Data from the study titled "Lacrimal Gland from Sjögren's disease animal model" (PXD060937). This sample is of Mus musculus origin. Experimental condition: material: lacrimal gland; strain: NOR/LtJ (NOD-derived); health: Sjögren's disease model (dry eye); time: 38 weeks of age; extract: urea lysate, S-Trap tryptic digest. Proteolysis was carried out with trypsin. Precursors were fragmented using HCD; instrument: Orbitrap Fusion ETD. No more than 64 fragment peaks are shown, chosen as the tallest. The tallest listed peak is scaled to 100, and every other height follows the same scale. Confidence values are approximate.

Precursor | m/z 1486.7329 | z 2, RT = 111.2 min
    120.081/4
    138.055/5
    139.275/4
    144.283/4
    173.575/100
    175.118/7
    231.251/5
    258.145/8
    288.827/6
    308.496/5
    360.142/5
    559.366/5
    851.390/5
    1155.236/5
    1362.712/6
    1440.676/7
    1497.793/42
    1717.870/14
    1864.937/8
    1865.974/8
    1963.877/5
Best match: SVAFPC[Methylthio]ISTGVFGYPNEEAAEVVLASLR (0.90)
Modifications: methylthio (MMTS) blocking on C6
Calculated monoisotopic mass: 2971.4460 Da
Error: +1.8 ppm
Bond coverage: 6 of 27
Protein match: ADP-ribose glycohydrolase MACROD1 (Macrod1, Q922B1)
Organism: Mus musculus
Precursor neutral mass: 2971.451 Da
Order taken from the database: S1-A3, F4-S8, T9-V11, G13-Y14, P15-L27
Identified fragments: imm. F (120.081); y(1) (175.118); b(3) (258.145); PC[Methylthio]I internal (360.142); b(8) (851.390); y(14) (1497.793); y(16) (1717.870); y(17) (1864.937)